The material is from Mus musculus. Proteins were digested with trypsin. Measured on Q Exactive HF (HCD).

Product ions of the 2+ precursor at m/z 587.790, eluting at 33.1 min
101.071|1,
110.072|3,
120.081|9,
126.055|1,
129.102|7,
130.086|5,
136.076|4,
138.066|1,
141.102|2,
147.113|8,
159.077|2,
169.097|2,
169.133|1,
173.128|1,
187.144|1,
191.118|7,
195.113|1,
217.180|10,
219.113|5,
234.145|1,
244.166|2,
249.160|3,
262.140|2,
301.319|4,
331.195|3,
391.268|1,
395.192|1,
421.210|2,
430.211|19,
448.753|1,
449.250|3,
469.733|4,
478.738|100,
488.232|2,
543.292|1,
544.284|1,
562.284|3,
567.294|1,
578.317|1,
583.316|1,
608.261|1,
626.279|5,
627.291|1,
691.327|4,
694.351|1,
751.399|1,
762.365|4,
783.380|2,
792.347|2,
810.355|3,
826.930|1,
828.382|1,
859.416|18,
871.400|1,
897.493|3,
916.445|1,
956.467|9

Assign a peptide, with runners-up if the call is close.
FAPPAESGSPSK
Confidence: secure, 99%

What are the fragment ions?
imm F 120.081
y1-18 129.102
y1-17 130.086
AP-28 internal 141.102
y1 147.113
AP internal 169.097
a2 191.118
PP internal 195.113
b2 219.113
y2 234.145
y3 331.195
PPAE internal 395.192
y9-18^2 421.210
y9^2 430.211
y10-18^2 469.733
y10^2 478.738
y6 562.284
y7 691.327
y8 762.365
y9 859.416
y10 956.467

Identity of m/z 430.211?
m/z 430.211 is identified as y9^2, representing the last 9 residues (PAESGSPSK), charge 2+.